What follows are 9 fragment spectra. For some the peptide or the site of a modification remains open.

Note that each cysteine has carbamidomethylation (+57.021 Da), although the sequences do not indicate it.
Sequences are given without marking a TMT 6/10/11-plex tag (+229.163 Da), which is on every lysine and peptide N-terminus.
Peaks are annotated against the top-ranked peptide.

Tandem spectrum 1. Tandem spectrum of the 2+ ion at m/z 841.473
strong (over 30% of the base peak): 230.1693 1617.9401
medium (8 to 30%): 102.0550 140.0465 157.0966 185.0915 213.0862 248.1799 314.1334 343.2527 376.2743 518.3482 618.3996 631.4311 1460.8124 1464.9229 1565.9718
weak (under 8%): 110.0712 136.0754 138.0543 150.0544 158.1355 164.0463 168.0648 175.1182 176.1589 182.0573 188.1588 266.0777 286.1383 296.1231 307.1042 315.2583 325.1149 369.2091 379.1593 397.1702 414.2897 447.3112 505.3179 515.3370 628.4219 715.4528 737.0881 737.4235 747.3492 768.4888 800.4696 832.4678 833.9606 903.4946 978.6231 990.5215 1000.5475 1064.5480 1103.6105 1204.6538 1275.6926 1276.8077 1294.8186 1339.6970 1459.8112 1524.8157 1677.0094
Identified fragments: y1 +K at 376.27, y2 +E at 505.32, y3 +L at 618.40, y10 at 1339.70, b1 +I at 343.25, b2 +A at 414.29, b3 +T at 515.34, b4 +L at 628.42, b5 +S at 715.45, b8 +M[Oxidation]SD at 1064.55, y6-CH4SO at 903.49, y7-CH4SO at 990.52, y8-CH4SO at 1103.61, y9-CH4SO at 1204.65, y10-CH4SO at 1275.69, b8-CH4SO at 1000.55, a1 at 315.26, prec-H2O++ at 832.47, Imm-E at 102.06, tag ion at 230.17
Candidate: IATLSM[Oxidation]SDLEK
ID confidence: fairly high, 90%
Explained intensity: 29% | Precursor neutral mass: 1680.931 Da

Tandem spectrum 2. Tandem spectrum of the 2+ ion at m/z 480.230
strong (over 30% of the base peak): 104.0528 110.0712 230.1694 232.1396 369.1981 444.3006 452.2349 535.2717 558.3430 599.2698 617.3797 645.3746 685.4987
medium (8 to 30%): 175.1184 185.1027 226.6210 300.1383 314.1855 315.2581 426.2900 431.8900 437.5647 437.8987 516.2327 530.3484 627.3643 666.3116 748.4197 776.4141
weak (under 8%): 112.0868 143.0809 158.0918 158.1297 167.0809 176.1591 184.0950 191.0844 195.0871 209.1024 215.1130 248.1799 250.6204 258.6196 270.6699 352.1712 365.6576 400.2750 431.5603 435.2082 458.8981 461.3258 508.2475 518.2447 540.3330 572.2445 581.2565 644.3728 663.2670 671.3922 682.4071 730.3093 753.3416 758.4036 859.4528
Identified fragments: none made
Candidate: not identified
Precursor neutral mass: 958.445 Da

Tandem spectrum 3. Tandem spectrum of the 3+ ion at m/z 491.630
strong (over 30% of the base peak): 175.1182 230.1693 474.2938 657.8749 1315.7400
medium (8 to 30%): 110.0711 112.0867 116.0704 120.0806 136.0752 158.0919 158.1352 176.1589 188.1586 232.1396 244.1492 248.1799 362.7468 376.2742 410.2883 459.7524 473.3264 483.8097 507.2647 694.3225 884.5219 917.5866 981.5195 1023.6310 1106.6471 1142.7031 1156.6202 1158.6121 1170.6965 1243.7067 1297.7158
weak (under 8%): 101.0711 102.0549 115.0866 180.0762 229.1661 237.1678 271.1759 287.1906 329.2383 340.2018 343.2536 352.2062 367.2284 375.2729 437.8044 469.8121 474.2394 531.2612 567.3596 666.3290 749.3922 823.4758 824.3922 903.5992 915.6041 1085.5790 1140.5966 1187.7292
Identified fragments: y1 +R at 175.12, y4 +GFQ at 507.26, y6 +LE at 749.39, y7 +K at 1106.65, b1 +H at 367.23, b2++ +K at 362.75, b4++ +LE at 483.81, b5 +G at 1023.63, b6 +F at 1170.70, y1-NH3 at 158.09, a6 at 1142.70, Imm-Q at 101.07, Imm-E at 102.05, Imm-H at 110.07, Imm-R-NH3 at 112.09, Imm-F at 120.08, tag ion at 230.17
Candidate: HKLEGFQR
ID confidence: fairly high, 90%
Explained intensity: 36% | Precursor neutral mass: 1471.868 Da

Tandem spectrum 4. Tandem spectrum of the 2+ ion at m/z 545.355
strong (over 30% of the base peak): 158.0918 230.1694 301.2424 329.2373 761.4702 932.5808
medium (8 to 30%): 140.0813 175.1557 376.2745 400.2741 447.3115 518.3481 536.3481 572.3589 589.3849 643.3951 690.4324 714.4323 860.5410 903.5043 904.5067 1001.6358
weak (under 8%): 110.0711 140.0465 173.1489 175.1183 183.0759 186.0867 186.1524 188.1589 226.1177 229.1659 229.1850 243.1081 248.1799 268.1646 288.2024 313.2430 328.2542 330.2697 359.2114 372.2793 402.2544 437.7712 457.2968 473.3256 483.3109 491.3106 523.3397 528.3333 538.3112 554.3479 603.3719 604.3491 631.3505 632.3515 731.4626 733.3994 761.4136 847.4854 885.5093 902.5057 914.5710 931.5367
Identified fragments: y1 +K at 376.27, y2 +A at 447.31, y3 +A at 518.35, y4 +A at 589.38, y5 +T at 690.43, y6 +A at 761.47, b1 +V at 329.24, b2 +A at 400.27, b4 +TA at 572.36, b5 +A at 643.40, b6 +A at 714.43, b3-H2O at 483.31, b4-H2O at 554.35, a1 at 301.24, a2 at 372.28, a3 at 473.33, prec-H2O++ at 536.35, tag ion at 230.17
Candidate: VATAAAK
ID confidence: fairly high, 95%
Explained intensity: 59% | Precursor neutral mass: 1088.695 Da

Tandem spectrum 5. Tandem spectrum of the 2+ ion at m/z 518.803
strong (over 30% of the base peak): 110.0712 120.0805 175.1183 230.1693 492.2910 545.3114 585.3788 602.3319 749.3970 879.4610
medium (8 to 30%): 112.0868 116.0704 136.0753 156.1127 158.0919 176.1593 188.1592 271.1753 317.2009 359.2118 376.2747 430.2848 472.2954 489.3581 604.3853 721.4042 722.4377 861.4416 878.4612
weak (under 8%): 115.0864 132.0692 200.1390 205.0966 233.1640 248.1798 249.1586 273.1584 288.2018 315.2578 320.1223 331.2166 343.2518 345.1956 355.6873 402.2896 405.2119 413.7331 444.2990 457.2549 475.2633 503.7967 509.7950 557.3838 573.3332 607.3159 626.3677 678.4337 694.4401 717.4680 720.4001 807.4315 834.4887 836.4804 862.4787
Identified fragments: y1 +R at 175.12, y2 +L at 288.20, y4 +GF at 492.29, y5 +D at 607.32, y6 +L at 720.40, b1 +S at 317.20, b2 +L at 430.28, b3 +D at 545.31, b4 +G at 602.33, b5 +F at 749.40, b6 +L at 862.48, y1-NH3 at 158.09, y2-NH3 at 271.18, y4-NH3 at 475.26, a2 at 402.29, a5 at 721.40, a6 at 834.49, prec-H2O++ at 509.80, int GF at 205.10, int DGF at 320.12, Imm-R-NH3 at 112.09, Imm-F at 120.08, tag ion at 230.17
Candidate: SLDGFLR
ID confidence: fairly high, 85%
Explained intensity: 55% | Precursor neutral mass: 1035.591 Da

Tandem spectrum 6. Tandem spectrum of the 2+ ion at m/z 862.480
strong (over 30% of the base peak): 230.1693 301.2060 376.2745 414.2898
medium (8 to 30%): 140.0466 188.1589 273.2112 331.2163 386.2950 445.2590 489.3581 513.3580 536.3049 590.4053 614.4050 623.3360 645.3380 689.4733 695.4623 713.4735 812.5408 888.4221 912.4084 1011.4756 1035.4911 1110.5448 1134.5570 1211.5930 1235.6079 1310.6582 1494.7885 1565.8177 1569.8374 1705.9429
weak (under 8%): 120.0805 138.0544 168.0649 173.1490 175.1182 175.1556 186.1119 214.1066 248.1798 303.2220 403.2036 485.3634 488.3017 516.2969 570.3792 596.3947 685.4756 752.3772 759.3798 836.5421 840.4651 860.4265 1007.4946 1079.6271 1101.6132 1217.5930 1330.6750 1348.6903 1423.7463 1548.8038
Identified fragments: y1 +K at 376.27, y2 +C at 536.30, y3 +S at 623.34, y4 +E at 752.38, y5 +C at 912.41, y6 +V at 1011.48, y7 +V at 1110.54, y8 +T at 1211.59, y9 +V at 1310.66, y10 +I at 1423.75, b1 +A at 301.21, b2 +I at 414.29, b3 +V at 513.36, b4 +T at 614.41, b5 +V at 713.47, b6 +V at 812.54, b8 +CE at 1101.61, b4-H2O at 596.39, b5-H2O at 695.46, b10-H2O at 1330.68, a1 at 273.21, a2 at 386.30, a3 at 485.36, a5 at 685.48, tag ion at 230.17
Candidate: AIVTVVCESCK
ID confidence: high, 99%
Explained intensity: 62% | Precursor neutral mass: 1722.945 Da

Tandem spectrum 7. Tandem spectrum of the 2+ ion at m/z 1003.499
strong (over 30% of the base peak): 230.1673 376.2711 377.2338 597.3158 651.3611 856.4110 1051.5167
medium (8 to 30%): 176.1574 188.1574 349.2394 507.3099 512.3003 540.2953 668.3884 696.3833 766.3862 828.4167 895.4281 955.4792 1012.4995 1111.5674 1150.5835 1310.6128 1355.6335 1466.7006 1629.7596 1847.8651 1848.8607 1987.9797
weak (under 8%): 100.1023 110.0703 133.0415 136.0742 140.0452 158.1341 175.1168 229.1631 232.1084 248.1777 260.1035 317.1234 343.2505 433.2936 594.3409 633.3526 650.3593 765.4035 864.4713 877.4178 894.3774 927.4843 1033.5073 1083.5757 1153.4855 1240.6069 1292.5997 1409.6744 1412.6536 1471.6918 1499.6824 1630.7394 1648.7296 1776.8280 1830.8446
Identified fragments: none made
Candidate: unassigned
Precursor neutral mass: 2004.983 Da

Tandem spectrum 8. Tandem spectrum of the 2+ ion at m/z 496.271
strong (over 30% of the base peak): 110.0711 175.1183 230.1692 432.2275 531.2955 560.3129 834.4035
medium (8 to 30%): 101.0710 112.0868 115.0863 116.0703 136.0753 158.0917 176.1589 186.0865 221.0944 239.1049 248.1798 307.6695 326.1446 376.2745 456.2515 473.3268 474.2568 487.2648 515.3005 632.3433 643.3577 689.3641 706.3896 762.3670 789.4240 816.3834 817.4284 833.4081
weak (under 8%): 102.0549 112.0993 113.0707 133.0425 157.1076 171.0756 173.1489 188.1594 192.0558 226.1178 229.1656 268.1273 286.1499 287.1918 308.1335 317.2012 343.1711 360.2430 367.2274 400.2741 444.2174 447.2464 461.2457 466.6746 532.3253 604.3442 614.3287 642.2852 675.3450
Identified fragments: y1 +R at 175.12, y4 +TGQ at 461.25, y5 +V at 560.31, y6 +D at 675.35, b1 +S at 317.20, b2 +D at 432.23, b3 +V at 531.30, b4 +T at 632.34, b5 +G at 689.36, b6 +Q at 817.43, y1-H2O at 157.11, y1-NH3 at 158.09, y2-NH3 at 286.15, y3-NH3 at 343.17, y4-NH3 at 444.22, b4-H2O at 614.33, a4 at 604.34, a6 at 789.42, prec-H2O++ at 487.26, Imm-Q at 101.07, Imm-R-NH3 at 112.09, tag ion at 230.17
Candidate: SDVTGQR
ID confidence: fairly high, 90%
Explained intensity: 48% | Precursor neutral mass: 990.527 Da

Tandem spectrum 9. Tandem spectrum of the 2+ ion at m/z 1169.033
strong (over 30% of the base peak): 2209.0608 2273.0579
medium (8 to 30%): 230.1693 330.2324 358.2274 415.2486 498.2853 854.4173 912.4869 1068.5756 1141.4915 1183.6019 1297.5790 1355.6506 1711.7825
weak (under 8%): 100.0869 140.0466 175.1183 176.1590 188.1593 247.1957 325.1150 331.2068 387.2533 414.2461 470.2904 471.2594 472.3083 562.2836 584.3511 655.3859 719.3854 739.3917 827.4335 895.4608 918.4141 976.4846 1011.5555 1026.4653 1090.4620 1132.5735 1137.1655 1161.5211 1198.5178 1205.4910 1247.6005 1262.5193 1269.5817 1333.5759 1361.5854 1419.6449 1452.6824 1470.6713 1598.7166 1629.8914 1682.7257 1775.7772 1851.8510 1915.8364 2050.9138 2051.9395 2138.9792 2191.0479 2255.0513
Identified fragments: none made
Candidate: no confident match
Precursor neutral mass: 2336.051 Da

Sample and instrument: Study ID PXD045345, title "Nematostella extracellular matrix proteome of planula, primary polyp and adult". In terms of species, the sample is from Nematostella vectensis. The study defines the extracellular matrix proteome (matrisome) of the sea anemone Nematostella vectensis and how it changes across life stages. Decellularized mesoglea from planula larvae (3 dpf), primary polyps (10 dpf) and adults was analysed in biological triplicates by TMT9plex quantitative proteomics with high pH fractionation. Digestion: trypsin. Instrument | Q Exactive.